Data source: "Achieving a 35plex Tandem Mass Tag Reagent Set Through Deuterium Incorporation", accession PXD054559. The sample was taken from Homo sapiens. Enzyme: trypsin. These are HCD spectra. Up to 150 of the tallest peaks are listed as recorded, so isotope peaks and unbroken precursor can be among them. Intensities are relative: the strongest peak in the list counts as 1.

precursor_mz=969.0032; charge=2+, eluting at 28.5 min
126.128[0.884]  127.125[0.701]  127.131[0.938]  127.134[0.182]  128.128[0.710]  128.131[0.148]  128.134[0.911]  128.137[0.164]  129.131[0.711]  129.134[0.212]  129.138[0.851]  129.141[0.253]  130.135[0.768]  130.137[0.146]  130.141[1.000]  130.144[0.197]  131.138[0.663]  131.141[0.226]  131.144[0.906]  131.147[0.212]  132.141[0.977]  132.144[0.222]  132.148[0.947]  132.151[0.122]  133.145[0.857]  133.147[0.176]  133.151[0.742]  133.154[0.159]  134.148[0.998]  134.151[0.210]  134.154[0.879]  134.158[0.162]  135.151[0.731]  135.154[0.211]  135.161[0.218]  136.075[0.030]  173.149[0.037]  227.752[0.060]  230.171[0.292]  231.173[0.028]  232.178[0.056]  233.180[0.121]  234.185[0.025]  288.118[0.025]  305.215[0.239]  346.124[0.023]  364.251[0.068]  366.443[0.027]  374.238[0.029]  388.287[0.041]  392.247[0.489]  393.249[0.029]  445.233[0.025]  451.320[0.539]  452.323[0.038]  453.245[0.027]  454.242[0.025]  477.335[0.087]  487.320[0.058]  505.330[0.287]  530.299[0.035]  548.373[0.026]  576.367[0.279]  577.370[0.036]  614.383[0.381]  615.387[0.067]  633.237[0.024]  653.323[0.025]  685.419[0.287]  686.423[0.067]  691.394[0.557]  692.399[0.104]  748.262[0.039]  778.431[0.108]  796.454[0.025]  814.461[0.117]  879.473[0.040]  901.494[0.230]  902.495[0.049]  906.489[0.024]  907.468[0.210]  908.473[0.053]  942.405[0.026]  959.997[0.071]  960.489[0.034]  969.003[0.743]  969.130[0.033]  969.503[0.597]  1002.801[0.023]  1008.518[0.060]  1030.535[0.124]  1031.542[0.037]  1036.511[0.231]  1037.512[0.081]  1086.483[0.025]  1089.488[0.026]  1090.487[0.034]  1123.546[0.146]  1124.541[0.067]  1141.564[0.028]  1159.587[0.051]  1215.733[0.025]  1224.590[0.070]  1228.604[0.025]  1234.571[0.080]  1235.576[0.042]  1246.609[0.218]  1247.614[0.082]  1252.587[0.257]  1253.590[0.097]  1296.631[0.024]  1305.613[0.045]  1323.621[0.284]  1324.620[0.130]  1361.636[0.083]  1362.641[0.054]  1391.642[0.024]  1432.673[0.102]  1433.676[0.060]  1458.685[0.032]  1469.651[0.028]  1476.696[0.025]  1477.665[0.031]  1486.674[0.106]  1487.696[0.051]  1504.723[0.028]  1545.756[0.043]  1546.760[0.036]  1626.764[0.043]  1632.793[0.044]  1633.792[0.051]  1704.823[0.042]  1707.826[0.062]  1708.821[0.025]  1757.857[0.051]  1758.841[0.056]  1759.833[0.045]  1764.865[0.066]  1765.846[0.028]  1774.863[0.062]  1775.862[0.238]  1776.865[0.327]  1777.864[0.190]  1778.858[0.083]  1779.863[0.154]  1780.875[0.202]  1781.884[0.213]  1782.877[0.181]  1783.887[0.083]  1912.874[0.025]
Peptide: (tmtpro)-SIADSEESEAYK(tmtpro)
Certainty: 0.99
Molecular formula: C71[13C]14H135N15[15N]4O31
Explained intensity: 88%
Backbone bonds with an ion: 11 of 11
Protein match: Replication termination factor 2 (RTF2, Q9BY42)
Residues: 268-279
Organism: Homo sapiens
Precursor neutral mass: 1935.992 Da
Residues the ladder does not order: none
Explained peaks: {"130.14": "reporter", "134.15": "reporter", "132.14": "reporter", "132.15": "reporter", "127.13": "reporter", "128.13": "reporter", "131.14": "reporter", "126.13": "reporter", "134.15": "reporter", "133.15": "reporter", "129.14": "reporter", "130.14": "reporter", "969.00": "precursor++", "133.15": "reporter", "135.15": "reporter", "129.13": "reporter", "128.13": "reporter", "127.13": "reporter", "131.14": "reporter", "969.50": "precursor++ 13C", "691.39": "b4", "451.32": "y1", "392.25": "b1", "614.38": "y2", "505.33": "b2", "685.42": "y3", "1323.62": "b10", "576.37": "b3", "1252.59": "b9", "129.14": "reporter", "305.22": "cleaved tag", "1036.51": "b7", "901.49": "y5", "131.14": "reporter", "132.14": "reporter", "135.16": "reporter", "1246.61": "y8", "129.13": "reporter", "131.15": "reporter", "135.15": "reporter", "134.15": "reporter", "907.47": "b6", "130.14": "reporter", "127.13": "reporter", "133.15": "reporter", "128.14": "reporter", "134.16": "reporter", "133.15": "reporter", "128.13": "reporter", "130.14": "reporter", "1123.55": "b8", "1324.62": "b10 13C", "1030.54": "y6", "132.15": "reporter", "814.46": "y4", "778.43": "b5", "1486.67": "b11", "692.40": "b4 13C", "1432.67": "y10", "1253.59": "b9 13C", "477.34": "a2", "1361.64": "y9", "1247.61": "y8 13C", "1037.51": "b7 13C", "1234.57": "b9-H2O", "960.00": "precursor-H2O++", "1224.59": "a9", "364.25": "a1", "615.39": "y2 13C", "686.42": "y3 13C", "1124.54": "b8 13C", "1008.52": "a7", "1433.68": "y10 13C", "487.32": "b2-H2O", "1362.64": "y9 13C", "908.47": "b6 13C", "1159.59": "y7", "902.50": "y5 13C", "1305.61": "b10-H2O", "1545.76": "y11", "1235.58": "b9-H2O 13C", "879.47": "a6", "452.32": "y1 13C", "1031.54": "y6 13C", "577.37": "b3 13C", "1546.76": "y11 13C", "1458.69": "a11", "136.08": "Y immonium", "393.25": "b1 13C", "1141.56": "y7-H2O", "548.37": "a3", "796.45": "y4-H2O", "1228.60": "y8-H2O", "288.12": "int. SEA", "346.12": "int. SEE"}